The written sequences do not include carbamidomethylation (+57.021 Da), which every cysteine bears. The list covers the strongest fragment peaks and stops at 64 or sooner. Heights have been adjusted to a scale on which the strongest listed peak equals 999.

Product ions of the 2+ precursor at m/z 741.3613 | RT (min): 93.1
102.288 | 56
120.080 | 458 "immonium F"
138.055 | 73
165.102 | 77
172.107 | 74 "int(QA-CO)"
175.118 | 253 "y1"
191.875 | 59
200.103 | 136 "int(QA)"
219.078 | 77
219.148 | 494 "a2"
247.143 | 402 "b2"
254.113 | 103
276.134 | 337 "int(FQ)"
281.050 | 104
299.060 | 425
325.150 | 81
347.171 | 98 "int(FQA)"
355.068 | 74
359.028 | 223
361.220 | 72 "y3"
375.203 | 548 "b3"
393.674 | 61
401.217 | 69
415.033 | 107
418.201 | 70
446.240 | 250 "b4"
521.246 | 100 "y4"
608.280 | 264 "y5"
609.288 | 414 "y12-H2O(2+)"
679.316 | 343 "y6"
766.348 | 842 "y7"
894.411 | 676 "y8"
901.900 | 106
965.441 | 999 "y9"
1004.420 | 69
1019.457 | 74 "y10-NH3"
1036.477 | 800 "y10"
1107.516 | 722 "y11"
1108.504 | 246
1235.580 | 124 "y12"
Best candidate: VFQAAAQSASCSVR (99%)
PTMs: only the fixed ones | Formula: C61H100N20O21S | Calculated mass: 1480.7093 Da | Precursor error: -0.8 ppm | Matched intensity: 80% | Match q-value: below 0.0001 | Source protein: MAM and LDL-receptor class A domain-containing protein 1 (TRIADDRAFT_59472, B3S5T8) | Residues: 4867-4880 | Order not shown by the fragments: V1-F2, S12-V13

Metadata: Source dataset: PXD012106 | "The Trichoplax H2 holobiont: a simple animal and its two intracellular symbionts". The material is from Trichoplax sp. H2. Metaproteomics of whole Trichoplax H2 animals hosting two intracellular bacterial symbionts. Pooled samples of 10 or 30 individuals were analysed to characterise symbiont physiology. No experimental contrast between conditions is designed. FASP digestion of pooled Trichoplax (10 or 30 animals), 0.8-3 ug peptide, nanoLC 75 cm C18 column with 460 min gradient, Q Exactive Plus. Sample details: material: whole animals. Digestion: trypsin. For these spectra the fragmentation method was HCD.